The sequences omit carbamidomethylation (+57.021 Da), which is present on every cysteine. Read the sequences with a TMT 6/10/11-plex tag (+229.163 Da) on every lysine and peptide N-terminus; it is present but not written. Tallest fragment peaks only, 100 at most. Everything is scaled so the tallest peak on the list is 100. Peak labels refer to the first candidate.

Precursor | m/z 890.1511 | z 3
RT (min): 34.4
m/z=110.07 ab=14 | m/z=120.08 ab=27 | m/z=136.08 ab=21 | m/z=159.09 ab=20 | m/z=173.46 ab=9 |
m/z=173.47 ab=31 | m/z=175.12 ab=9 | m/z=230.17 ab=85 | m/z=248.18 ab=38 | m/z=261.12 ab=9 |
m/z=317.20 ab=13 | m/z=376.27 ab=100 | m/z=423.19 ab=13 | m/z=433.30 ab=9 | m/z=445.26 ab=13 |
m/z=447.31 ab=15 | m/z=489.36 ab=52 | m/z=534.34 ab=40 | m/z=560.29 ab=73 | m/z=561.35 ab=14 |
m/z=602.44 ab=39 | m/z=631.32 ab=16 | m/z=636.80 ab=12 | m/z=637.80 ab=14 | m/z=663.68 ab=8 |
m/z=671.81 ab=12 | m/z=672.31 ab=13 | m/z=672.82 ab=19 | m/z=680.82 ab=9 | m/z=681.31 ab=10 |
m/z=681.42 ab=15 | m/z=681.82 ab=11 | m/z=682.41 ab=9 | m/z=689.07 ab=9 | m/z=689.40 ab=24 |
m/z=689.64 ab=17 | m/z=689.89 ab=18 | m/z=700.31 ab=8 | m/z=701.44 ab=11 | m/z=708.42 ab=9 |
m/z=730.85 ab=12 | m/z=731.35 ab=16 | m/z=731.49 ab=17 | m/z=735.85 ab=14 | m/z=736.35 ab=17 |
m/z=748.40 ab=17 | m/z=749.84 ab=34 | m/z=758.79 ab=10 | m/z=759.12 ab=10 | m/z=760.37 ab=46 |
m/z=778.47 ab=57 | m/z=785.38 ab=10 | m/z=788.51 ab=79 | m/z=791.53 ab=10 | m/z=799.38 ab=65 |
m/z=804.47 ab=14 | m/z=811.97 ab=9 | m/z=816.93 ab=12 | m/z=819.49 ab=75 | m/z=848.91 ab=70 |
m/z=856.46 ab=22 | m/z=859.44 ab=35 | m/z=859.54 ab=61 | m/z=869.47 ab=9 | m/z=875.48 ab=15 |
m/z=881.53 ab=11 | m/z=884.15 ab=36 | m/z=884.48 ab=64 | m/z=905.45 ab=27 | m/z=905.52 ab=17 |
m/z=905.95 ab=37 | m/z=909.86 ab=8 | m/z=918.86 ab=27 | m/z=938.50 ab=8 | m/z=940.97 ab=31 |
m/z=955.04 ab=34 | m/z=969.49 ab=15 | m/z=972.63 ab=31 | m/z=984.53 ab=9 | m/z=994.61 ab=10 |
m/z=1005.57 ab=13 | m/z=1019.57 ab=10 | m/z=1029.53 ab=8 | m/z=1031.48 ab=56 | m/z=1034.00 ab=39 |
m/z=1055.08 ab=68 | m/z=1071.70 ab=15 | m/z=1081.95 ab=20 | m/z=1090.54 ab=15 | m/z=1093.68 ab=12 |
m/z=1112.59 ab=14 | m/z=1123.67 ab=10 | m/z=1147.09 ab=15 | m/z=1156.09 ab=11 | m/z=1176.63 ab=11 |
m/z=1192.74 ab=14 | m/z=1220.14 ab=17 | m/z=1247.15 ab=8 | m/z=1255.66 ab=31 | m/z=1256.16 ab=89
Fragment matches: none
Call: no confident match

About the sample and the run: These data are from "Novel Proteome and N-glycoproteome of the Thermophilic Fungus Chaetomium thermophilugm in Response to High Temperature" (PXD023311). Sample: Thermochaetoides thermophila. Sample details: strain: CGMCC 3.17990; material: mycelium; medium: CCM medium; time: 3 days growth; temperature: 30, 50 and 55 °C mixed in one TMT set; fraction: 13. Proteins were subjected to digestion with trypsin. Spectra were recorded on Q Exactive Plus using HCD fragmentation.